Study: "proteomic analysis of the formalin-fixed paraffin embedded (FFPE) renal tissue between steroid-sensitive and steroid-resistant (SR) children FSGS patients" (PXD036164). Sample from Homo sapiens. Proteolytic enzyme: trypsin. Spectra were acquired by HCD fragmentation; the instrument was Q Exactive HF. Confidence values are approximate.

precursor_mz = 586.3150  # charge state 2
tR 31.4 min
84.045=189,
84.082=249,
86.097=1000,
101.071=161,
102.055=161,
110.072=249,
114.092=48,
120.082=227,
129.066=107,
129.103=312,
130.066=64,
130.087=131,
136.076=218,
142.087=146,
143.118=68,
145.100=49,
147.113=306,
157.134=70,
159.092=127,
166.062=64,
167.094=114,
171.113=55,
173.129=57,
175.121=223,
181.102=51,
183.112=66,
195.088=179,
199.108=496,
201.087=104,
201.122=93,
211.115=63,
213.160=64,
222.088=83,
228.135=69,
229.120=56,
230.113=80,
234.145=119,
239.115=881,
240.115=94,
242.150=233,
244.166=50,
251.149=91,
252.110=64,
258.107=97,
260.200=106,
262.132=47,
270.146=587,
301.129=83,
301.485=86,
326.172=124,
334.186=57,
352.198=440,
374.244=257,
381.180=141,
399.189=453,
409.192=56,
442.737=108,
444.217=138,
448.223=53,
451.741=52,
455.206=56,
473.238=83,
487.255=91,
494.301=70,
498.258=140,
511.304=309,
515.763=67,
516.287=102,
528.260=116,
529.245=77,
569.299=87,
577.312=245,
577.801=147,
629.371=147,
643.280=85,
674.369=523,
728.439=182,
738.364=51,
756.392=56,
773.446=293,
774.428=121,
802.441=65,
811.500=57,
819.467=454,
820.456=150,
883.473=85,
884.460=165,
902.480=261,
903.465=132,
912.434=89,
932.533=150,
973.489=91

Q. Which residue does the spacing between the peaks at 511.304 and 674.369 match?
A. The observed gap, 163.065, agrees with the residue mass of tyrosine (Y), 163.063.

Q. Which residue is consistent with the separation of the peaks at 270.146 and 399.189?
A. gap=129.043; residue=glutamate (E); residue mass=129.043

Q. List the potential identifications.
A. (+27.99)-IGAEVYHNLK, 90%

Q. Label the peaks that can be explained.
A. 84.05 imm. E-H2O, 84.08 imm. K-NH3, 86.10 imm. L/I, 101.07 internal GA-CO, 102.06 imm. E, 110.07 imm. H, 114.09 a1, 129.07 internal GA, 129.10 y1-H2O, 130.09 y1-NH3, 136.08 imm. Y, 142.09 b1, 147.11 y1, 171.11 a2, 199.11 b2, 201.09 internal AE, 201.12 internal EV-CO, 228.14 internal NL, 229.12 internal EV, 242.15 a3, 252.11 internal HN, 260.20 y2, 270.15 b3, 301.13 internal YH, 374.24 y3, 381.18 b4-H2O, 399.19 b4, 442.74 y7-H2O²⁺, 451.74 y7²⁺, 487.26 y8²⁺, 498.26 b5, 511.30 y4, 515.76 y9²⁺, 528.26 internal YHNL, 529.25 internal EVYH, 577.31 p-H2O²⁺, 577.80 p-NH3²⁺, 674.37 y5, 756.39 y6-NH3, 773.45 y6, 884.46 y7-H2O, 902.48 y7, 912.43 b8

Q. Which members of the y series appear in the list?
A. y1, y2, y3, y4, y5, y6, y7, y8 and y9.